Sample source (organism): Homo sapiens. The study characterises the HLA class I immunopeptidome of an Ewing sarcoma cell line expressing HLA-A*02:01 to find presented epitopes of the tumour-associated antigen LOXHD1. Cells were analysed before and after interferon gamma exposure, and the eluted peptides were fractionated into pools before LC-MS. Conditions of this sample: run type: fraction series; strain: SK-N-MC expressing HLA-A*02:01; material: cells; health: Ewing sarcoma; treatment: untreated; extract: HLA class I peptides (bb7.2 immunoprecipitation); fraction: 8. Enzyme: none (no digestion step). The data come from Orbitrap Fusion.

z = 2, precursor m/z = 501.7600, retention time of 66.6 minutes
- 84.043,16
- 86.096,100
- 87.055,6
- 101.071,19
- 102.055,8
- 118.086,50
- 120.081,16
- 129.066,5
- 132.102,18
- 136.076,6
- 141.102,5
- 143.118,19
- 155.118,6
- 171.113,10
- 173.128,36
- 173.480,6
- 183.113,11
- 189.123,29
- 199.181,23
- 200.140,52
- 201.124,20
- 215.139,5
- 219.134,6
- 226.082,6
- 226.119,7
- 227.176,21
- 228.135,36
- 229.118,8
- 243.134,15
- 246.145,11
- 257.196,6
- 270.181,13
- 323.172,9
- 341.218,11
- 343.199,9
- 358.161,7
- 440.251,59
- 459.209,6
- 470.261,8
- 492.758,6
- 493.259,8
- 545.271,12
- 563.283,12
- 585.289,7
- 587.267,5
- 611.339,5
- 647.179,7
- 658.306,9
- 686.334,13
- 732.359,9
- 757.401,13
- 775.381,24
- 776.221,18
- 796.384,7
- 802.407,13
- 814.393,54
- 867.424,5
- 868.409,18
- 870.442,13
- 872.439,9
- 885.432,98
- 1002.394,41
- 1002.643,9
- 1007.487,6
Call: NILEDTQAV (high)
Monoisotopic mass: 1001.5029 Da
Species: Homo sapiens
Neutral mass: 1001.505 Da
Annotation: 86.10 (imm. L/I), 885.43 (b8), 814.39 (b7), 200.14 (a2), 118.09 (y1), 228.14 (b2), 189.12 (y2), 775.38 (y7), 199.18 (int. IL-CO), 227.18 (int. IL), 101.07 (imm. Q), 868.41 (b8-NH3), 243.13 (int. LE), 686.33 (b6), 341.22 (b3), 171.11 (y2-H2O), 470.26 (b4), 102.06 (imm. E), 796.38 (b7-H2O), 585.29 (b5), 358.16 (int. LED), 87.06 (a1), 492.76 (p-H2O²⁺), 459.21 (int. LEDT), 867.42 (b8-H2O), 215.14 (int. LE-CO)